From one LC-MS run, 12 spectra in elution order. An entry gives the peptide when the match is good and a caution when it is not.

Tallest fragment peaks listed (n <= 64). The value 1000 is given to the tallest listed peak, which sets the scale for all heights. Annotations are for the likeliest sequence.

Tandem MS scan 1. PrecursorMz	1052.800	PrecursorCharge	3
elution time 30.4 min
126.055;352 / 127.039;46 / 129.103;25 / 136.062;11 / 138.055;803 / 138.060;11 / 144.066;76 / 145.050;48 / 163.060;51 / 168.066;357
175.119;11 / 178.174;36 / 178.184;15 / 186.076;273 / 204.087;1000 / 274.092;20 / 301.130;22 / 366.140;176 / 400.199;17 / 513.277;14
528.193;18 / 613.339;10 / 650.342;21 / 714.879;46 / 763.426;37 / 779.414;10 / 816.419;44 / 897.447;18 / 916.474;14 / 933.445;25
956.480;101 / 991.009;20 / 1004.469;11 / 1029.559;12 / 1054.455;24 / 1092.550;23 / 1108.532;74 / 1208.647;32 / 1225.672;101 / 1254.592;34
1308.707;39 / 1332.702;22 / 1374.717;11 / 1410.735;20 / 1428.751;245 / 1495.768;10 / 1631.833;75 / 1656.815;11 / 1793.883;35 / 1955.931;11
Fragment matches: 301.13 = b2, 400.20 = b3, 513.28 = b4, 650.34 = b5, 763.43 = b6, 129.10 = y1-H2O, 138.06 = HexNAc fragment oxonium, 144.07 = HexNAc fragment oxonium, 168.07 = HexNAc-2H2O oxonium, 186.08 = HexNAc-H2O oxonium, 204.09 = HexNAc oxonium, 366.14 = HexHexNAc oxonium, 528.19 = Hex2HexNAc oxonium, 613.34 = Y0++, 714.88 = Y1++, 816.42 = Y2++, 897.45 = Y3++, 1225.67 = Y0, 1428.75 = Y1, 1631.83 = Y2, 1793.88 = Y3, 1955.93 = Y4
Best hit: YHVLHINTTK carrying about 1931 Da of N-glycan of unsettled composition
Est. probability: 90%

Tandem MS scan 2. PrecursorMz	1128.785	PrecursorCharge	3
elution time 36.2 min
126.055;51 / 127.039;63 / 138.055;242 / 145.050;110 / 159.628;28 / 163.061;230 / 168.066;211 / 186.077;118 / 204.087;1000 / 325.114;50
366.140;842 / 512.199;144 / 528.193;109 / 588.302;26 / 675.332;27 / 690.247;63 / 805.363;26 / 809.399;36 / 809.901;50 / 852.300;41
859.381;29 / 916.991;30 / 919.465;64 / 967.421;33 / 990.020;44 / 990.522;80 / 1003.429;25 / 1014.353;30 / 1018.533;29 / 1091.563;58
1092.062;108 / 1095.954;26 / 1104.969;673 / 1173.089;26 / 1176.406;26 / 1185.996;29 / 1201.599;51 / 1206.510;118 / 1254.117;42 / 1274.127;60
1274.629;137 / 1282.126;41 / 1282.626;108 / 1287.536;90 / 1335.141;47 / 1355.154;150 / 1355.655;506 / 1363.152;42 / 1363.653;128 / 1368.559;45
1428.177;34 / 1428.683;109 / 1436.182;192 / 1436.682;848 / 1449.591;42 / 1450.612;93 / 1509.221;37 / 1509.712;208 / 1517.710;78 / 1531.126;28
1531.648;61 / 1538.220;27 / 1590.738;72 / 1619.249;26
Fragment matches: nothing assigned
Best hit: unassigned

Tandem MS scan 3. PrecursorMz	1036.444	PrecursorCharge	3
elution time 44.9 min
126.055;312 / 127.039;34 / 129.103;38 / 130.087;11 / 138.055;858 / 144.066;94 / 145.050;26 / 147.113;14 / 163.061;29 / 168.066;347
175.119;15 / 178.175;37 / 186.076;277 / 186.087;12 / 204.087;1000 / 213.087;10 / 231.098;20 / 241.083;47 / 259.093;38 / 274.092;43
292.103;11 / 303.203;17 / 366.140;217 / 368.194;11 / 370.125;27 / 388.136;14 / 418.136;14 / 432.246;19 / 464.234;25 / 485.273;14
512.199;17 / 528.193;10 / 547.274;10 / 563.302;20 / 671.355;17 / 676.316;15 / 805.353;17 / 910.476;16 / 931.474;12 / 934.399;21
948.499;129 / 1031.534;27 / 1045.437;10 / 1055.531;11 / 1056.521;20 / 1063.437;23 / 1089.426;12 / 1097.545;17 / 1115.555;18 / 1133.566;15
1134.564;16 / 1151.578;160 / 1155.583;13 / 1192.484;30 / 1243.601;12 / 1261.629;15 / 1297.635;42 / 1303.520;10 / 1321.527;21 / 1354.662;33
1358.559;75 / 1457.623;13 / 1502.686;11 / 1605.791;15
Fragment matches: 147.11 = y1, 464.23 = y3, 563.30 = y4, 186.09 = b2, 485.27 = b5, 671.36 = b6, 129.10 = y1-H2O, 130.09 = y1-NH3, 368.19 = b4-H2O, 138.06 = HexNAc fragment oxonium, 144.07 = HexNAc fragment oxonium, 168.07 = HexNAc-2H2O oxonium, 186.08 = HexNAc-H2O oxonium, 204.09 = HexNAc oxonium, 366.14 = HexHexNAc oxonium, 512.20 = HexHexNAcFuc oxonium, 528.19 = Hex2HexNAc oxonium, 948.50 = Y0, 1151.58 = Y1, 1297.64 = Y1+Fuc, 1354.66 = Y2
Best hit: NATVVWMK with an N-glycan of about 2159 Da, composition not settled
Est. probability: 90%

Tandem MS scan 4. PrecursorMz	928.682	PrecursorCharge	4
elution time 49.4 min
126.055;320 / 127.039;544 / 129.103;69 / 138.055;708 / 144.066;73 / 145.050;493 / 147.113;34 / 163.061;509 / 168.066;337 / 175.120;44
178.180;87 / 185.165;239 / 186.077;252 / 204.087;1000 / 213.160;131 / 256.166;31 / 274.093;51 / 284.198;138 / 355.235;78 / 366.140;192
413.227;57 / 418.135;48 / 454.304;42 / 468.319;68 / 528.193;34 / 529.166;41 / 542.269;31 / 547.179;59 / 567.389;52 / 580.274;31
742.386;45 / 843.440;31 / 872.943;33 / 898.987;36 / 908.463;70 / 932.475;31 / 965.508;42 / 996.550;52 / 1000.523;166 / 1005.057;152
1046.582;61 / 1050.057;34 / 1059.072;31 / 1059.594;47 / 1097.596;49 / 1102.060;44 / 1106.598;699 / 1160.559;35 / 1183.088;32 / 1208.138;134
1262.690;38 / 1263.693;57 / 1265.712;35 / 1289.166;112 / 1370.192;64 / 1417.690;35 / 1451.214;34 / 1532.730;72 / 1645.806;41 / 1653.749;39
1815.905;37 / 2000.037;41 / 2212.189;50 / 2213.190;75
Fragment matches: 175.12 = y1, 413.23 = y3, 542.27 = y4, 742.39 = y6, 843.44 = y7, 898.99 = y16++, 213.16 = b2, 284.20 = b3, 468.32 = b5, 567.39 = b6, 185.17 = a2, 138.06 = HexNAc fragment oxonium, 144.07 = HexNAc fragment oxonium, 168.07 = HexNAc-2H2O oxonium, 186.08 = HexNAc-H2O oxonium, 204.09 = HexNAc oxonium, 366.14 = HexHexNAc oxonium, 528.19 = Hex2HexNAc oxonium, 1005.06 = Y0++, 1106.60 = Y1++, 1208.14 = Y2++, 1289.17 = Y3++, 1370.19 = Y4++, 1451.21 = Y5++, 2212.19 = Y1, 256.17 = internal-AIA, 355.24 = internal-VAIA, 2213.19 = Y1 isotope
Best hit: LVAIAVIDEKN[Glycan:HexNAc2Hex8]TSLEHTR
Est. probability: 90%

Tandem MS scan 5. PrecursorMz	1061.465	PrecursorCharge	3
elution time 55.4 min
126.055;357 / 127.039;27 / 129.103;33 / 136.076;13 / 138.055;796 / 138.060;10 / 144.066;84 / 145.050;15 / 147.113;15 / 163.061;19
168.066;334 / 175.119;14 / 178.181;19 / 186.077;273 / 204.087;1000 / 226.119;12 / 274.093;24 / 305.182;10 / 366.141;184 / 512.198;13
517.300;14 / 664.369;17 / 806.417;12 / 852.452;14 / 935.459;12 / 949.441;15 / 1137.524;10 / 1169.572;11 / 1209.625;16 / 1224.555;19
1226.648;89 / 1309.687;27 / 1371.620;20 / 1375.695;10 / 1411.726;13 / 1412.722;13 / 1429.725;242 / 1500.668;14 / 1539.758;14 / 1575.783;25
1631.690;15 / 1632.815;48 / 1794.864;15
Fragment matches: 147.11 = y1, 517.30 = y4, 664.37 = y5, 852.45 = y7, 129.10 = y1-H2O, 806.42 = b7-NH3, 935.46 = b8-NH3, 138.06 = HexNAc fragment oxonium, 144.07 = HexNAc fragment oxonium, 168.07 = HexNAc-2H2O oxonium, 186.08 = HexNAc-H2O oxonium, 204.09 = HexNAc oxonium, 366.14 = HexHexNAc oxonium, 512.20 = HexHexNAcFuc oxonium, 1226.65 = Y0, 1429.73 = Y1, 1575.78 = Y1+Fuc, 1632.82 = Y2, 1794.86 = Y3
Best hit: FINSTFLEQK carrying about 1956 Da of N-glycan of unsettled composition
Est. probability: 90%

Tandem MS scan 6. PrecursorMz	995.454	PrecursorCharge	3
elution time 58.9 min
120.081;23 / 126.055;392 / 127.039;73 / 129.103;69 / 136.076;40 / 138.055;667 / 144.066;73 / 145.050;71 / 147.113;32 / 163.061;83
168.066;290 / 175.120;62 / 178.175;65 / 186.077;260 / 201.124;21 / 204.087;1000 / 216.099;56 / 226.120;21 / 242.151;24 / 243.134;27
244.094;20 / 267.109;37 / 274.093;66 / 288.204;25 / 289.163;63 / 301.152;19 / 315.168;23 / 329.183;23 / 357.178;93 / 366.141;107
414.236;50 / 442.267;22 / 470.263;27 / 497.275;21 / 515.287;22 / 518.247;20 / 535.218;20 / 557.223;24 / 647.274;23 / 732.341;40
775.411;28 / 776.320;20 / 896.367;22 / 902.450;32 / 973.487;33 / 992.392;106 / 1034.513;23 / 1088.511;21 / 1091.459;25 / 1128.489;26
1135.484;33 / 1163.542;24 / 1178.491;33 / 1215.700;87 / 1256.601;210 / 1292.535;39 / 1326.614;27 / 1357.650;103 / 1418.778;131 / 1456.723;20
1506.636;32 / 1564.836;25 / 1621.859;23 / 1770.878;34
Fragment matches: 147.11 = y1, 315.17 = b3, 414.24 = b4, 129.10 = y1-H2O, 442.27 = y9-H2O++, 138.06 = HexNAc fragment oxonium, 144.07 = HexNAc fragment oxonium, 168.07 = HexNAc-2H2O oxonium, 186.08 = HexNAc-H2O oxonium, 204.09 = HexNAc oxonium, 366.14 = HexHexNAc oxonium, 973.49 = Y4++, 1215.70 = Y0, 1418.78 = Y1, 1564.84 = Y1+Fuc, 1621.86 = Y2, 201.12 = internal-LS, 216.10 = internal-GAS, 242.15 = internal-LGA, 329.18 = internal-LGAS
Best hit: N[Glycan:HexNAc4Hex5Fuc1]LSVVILGASDK
Est. probability: 90%

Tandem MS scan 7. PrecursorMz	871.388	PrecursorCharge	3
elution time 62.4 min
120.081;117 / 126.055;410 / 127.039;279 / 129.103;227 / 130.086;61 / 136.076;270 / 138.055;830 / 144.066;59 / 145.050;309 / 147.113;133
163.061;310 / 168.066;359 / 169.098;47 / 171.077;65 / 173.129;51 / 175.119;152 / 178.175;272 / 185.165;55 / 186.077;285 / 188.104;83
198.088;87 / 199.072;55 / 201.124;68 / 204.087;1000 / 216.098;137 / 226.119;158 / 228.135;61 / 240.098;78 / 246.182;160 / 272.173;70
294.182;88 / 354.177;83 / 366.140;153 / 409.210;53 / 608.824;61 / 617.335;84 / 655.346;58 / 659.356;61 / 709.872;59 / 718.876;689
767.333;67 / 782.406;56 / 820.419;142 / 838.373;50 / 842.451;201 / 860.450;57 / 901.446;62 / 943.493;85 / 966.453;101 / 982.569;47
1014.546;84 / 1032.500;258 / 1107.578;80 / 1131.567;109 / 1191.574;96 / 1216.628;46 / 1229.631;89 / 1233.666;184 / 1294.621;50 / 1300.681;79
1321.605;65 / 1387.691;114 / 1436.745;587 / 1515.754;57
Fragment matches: 147.11 = y1, 246.18 = y2, 655.35 = y5, 982.57 = y8, 129.10 = y1-H2O, 130.09 = y1-NH3, 138.06 = HexNAc fragment oxonium, 144.07 = HexNAc fragment oxonium, 168.07 = HexNAc-2H2O oxonium, 186.08 = HexNAc-H2O oxonium, 204.09 = HexNAc oxonium, 366.14 = HexHexNAc oxonium, 617.34 = Y0++, 718.88 = Y1++, 820.42 = Y2++, 901.45 = Y3++, 1233.67 = Y0, 1436.75 = Y1, 228.14 = internal-NL, 120.08 = immonium F
Best hit: HN[Glycan:HexNAc2Hex6]LTIFFDVK
Est. probability: 90%

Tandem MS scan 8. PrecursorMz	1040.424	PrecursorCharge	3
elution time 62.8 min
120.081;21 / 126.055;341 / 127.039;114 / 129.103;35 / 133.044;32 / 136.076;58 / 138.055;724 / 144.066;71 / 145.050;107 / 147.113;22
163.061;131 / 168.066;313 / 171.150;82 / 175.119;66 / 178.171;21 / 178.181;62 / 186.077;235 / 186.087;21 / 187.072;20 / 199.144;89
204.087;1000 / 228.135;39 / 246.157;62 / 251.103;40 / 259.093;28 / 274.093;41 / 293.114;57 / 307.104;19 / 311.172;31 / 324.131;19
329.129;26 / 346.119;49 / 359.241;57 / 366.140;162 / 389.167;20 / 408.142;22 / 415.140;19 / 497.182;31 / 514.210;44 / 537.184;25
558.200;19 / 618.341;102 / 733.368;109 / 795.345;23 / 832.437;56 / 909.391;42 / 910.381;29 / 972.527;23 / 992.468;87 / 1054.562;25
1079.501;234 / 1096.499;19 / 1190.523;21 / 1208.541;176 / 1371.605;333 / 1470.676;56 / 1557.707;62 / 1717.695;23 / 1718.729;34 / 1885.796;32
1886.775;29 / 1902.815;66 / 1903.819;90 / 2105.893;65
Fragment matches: 175.12 = y1, 246.16 = y2, 359.24 = y3, 618.34 = y5, 733.37 = y6, 832.44 = y7, 992.47 = y8, 1079.50 = y9, 1208.54 = y10, 1371.61 = y11, 1470.68 = y12, 1557.71 = y13, 186.09 = b2, 346.12 = b3, 1190.52 = y10-H2O, 415.14 = b4-H2O, 514.21 = b5-H2O, 138.06 = HexNAc fragment oxonium, 144.07 = HexNAc fragment oxonium, 168.07 = HexNAc-2H2O oxonium, 186.08 = HexNAc-H2O oxonium, 204.09 = HexNAc oxonium, 366.14 = HexHexNAc oxonium, 1902.82 = Y0, 2105.89 = Y1, 293.11 = internal-YE, 133.04 = immonium C(cam), 136.08 = immonium Y, 1903.82 = Y0 isotope
Best hit: AN[Glycan:HexNAc2Hex5]C[Carbamidomethyl]SVYESC[Carbamidomethyl]VDC[Carbamidomethyl]VLAR
Est. probability: 90%

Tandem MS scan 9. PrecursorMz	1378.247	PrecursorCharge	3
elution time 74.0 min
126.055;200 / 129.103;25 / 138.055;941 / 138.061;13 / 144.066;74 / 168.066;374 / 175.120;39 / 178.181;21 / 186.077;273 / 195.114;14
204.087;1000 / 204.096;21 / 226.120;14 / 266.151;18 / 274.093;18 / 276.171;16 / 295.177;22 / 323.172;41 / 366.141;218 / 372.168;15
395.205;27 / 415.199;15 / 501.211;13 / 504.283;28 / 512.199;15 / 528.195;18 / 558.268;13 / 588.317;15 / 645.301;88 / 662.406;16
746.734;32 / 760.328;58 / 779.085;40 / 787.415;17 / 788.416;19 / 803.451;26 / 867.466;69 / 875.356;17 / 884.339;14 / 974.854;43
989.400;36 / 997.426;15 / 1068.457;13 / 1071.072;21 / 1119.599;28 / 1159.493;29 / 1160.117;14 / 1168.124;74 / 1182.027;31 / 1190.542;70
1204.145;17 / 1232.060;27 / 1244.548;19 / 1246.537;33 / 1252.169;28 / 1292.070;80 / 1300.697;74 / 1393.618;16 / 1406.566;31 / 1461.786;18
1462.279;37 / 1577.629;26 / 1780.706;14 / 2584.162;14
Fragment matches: 175.12 = y1, 395.21 = y3, 558.27 = y4, 645.30 = y5, 760.33 = y6, 875.36 = y7, 989.40 = y8, 1246.54 = y11, 1406.57 = y12, 1577.63 = y14, 276.17 = b2, 504.28 = b4, 803.45 = b6, 138.06 = HexNAc fragment oxonium, 144.07 = HexNAc fragment oxonium, 168.07 = HexNAc-2H2O oxonium, 186.08 = HexNAc-H2O oxonium, 204.09 = HexNAc oxonium, 366.14 = HexHexNAc oxonium, 512.20 = HexHexNAcFuc oxonium, 528.20 = Hex2HexNAc oxonium, 1190.54 = Y0++, 1292.07 = Y1++, 1393.62 = Y2++, 415.20 = internal-LDW
Best hit: FKLDWLGNC[Carbamidomethyl]SGLNDDSYGYR carrying about 1753 Da of N-glycan of unsettled composition
Est. probability: 90%

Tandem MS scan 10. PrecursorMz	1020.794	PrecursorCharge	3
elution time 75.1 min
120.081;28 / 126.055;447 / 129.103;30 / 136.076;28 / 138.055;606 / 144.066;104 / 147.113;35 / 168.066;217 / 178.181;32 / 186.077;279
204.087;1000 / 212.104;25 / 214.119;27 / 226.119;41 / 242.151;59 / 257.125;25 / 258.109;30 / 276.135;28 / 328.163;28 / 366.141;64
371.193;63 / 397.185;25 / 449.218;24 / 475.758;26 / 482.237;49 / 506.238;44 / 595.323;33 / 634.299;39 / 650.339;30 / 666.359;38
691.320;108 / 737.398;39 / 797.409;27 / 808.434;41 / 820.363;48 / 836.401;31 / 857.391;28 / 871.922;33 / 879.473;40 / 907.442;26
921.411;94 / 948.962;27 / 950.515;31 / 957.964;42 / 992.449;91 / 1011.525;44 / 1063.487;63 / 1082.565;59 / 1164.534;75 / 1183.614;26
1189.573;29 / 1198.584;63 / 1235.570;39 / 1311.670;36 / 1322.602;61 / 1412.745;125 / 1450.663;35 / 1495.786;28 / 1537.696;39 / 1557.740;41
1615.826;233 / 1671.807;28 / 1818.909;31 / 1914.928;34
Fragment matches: 147.11 = y1, 650.34 = y6, 797.41 = y7, 276.14 = b2, 129.10 = y1-H2O, 138.06 = HexNAc fragment oxonium, 144.07 = HexNAc fragment oxonium, 168.07 = HexNAc-2H2O oxonium, 186.08 = HexNAc-H2O oxonium, 204.09 = HexNAc oxonium, 366.14 = HexHexNAc oxonium, 1412.75 = Y0, 1615.83 = Y1, 1818.91 = Y2, 242.15 = internal-QL, 120.08 = immonium F
Best hit: FQLLN[Glycan:HexNAc5Hex3Fuc1]FSSSELK
Est. probability: 90%

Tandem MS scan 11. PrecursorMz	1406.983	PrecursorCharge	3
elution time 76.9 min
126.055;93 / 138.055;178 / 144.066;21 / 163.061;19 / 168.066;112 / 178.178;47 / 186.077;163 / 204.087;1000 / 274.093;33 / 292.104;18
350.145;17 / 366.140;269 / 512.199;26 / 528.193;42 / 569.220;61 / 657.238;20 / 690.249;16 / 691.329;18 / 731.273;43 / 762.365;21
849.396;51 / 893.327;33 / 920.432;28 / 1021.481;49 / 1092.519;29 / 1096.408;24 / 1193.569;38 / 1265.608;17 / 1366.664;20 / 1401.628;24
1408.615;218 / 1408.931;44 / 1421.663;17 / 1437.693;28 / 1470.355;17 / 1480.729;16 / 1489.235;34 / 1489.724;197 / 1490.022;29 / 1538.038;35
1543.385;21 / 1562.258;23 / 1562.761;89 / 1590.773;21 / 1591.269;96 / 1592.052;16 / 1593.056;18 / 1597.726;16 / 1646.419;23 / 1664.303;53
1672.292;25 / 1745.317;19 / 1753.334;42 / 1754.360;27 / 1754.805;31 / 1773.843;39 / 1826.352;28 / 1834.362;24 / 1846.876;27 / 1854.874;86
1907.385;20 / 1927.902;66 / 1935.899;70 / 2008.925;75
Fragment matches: 691.33 = y6, 762.37 = y7, 849.40 = y8, 920.43 = y9, 1021.48 = y10, 1092.52 = y11, 1193.57 = y12, 1265.61 = y26-NH3++, 138.06 = HexNAc fragment oxonium, 144.07 = HexNAc fragment oxonium, 168.07 = HexNAc-2H2O oxonium, 186.08 = HexNAc-H2O oxonium, 204.09 = HexNAc oxonium, 366.14 = HexHexNAc oxonium, 512.20 = HexHexNAcFuc oxonium, 528.19 = Hex2HexNAc oxonium, 1489.24 = Y1++, 1562.26 = Y1+Fuc++, 1590.77 = Y2++
Best hit: LNPNVTLDGDSLVATATATASAEQEGTK, glycosylated (about 1445 Da of glycan, composition uncertain)
Est. probability: 90%

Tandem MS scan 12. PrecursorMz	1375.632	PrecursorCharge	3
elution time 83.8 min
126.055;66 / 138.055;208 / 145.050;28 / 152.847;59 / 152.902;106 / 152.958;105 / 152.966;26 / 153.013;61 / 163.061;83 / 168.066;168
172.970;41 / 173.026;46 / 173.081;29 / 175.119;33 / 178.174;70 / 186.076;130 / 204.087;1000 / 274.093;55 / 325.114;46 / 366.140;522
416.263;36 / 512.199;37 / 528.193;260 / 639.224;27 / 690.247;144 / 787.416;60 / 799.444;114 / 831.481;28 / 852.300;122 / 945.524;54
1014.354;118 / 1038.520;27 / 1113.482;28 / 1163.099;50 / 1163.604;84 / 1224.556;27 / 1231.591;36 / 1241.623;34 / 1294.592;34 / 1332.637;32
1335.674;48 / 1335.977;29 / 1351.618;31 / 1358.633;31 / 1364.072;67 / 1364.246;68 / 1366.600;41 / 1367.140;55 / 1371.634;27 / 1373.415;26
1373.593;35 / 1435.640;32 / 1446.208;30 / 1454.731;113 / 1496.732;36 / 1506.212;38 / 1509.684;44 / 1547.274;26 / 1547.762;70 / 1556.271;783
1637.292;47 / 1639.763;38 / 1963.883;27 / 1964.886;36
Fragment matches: 175.12 = y1, 416.26 = y3, 799.44 = y7, 1231.59 = y11, 1332.64 = y12, 831.48 = b7, 945.52 = b8, 138.06 = HexNAc fragment oxonium, 168.07 = HexNAc-2H2O oxonium, 186.08 = HexNAc-H2O oxonium, 204.09 = HexNAc oxonium, 366.14 = HexHexNAc oxonium, 528.19 = Hex2HexNAc oxonium, 1454.73 = Y0++, 1556.27 = Y1++
Best hit: VPFIFNINPATTN[Glycan:HexNAc2Hex5]FTGSC[Carbamidomethyl]QPQSAQLR
Est. probability: 90%

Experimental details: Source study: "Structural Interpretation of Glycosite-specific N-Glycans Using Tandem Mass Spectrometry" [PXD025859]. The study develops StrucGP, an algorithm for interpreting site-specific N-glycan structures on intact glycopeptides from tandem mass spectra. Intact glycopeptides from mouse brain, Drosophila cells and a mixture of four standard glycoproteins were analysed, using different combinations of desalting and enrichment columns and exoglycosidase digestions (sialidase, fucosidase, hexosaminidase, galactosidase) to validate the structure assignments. Sample conditions: organism: Mus musculus; material: brain; treatment: untreated; extract: MAX glycopeptide enrichment. Protease: trypsin. Instrument and fragmentation method: Orbitrap Fusion Lumos, HCD.